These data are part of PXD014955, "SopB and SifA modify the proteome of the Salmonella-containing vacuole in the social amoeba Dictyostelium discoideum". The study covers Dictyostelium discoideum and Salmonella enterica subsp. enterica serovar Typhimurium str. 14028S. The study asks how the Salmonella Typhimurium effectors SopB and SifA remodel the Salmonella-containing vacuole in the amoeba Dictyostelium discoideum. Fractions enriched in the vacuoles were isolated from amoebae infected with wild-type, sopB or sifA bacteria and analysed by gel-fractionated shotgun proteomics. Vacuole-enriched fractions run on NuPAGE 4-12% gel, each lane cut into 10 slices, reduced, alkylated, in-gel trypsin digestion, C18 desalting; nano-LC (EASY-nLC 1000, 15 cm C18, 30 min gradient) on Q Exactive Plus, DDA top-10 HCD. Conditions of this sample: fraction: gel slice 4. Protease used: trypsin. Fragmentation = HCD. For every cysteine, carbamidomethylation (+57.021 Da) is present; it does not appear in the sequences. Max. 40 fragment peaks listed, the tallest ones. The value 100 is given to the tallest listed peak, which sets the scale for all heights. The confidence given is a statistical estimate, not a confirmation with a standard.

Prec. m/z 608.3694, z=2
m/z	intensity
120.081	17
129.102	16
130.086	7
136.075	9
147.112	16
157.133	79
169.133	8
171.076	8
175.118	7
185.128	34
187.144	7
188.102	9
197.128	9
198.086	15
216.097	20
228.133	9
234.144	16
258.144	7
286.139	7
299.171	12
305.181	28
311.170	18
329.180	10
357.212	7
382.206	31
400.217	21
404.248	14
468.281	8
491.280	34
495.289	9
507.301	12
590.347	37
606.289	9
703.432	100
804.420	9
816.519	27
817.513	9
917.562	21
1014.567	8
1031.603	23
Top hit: ALNTILVSVASK
Assignment confidence: 0.99
PTMs: none; Precursor error: +0.7 ppm; Backbone bonds with an ion: 10 of 11; Protein's organism: Dictyostelium discoideum; Precursor neutral mass: 1214.724 Da
Annotated peaks: {"y1-H2O": 129.102, "y1-NH3": 130.086, "y1": 147.112, "a2": 157.133, "b2": 185.128, "int(NT-CO)": 188.102, "int(NT-H2O)": 198.086, "int(NT)": 216.097, "int(LN)": 228.133, "y2": 234.144, "int(SVA)": 258.144, "b3": 299.171, "y3": 305.181, "int(LNT-H2O)": 311.170, "int(LNT)": 329.180, "int(VSVA)": 357.212, "b4-H2O": 382.206, "b4": 400.217, "y4": 404.248, "y5": 491.280, "b5-H2O": 495.289, "y10-H2O^2+": 507.301, "y6": 590.347, "y7": 703.432, "y8": 816.519, "y9": 917.562, "y10": 1031.603}